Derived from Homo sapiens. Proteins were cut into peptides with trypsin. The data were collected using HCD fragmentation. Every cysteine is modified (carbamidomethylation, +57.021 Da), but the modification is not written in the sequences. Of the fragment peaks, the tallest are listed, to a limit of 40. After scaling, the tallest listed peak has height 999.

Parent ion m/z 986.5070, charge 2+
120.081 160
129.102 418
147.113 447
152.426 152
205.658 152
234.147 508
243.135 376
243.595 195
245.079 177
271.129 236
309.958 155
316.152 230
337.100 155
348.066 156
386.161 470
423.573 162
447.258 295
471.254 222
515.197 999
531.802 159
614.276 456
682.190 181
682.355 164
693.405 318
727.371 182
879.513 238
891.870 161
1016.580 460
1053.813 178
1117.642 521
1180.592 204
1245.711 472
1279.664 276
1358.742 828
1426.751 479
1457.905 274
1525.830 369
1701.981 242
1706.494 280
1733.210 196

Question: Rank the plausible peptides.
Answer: [Acetyl]-DLDEVLQTHSVFVNVSK
Match probability: 0.99

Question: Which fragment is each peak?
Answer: {"b4": 515.197, "y12": 1358.742, "y2": 234.147, "b3": 386.161, "b5": 614.276, "y1": 147.113, "y1-H2O": 129.102, "a2": 243.135, "y6": 693.405, "y4": 447.258, "y8": 879.513, "b2": 271.129, "internal DE": 245.079, "imm F": 120.081}

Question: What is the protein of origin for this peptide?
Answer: Ribosome maturation protein SBDS (SBDS, Q9Y3A5), residues 46 to 62.

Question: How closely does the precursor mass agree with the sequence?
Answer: Expected m/z 986.5047; deviation +2.3 ppm.

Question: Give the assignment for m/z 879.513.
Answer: At m/z 879.513: y8, corresponding to the last 8 residues (SVFVNVSK), charge 1+.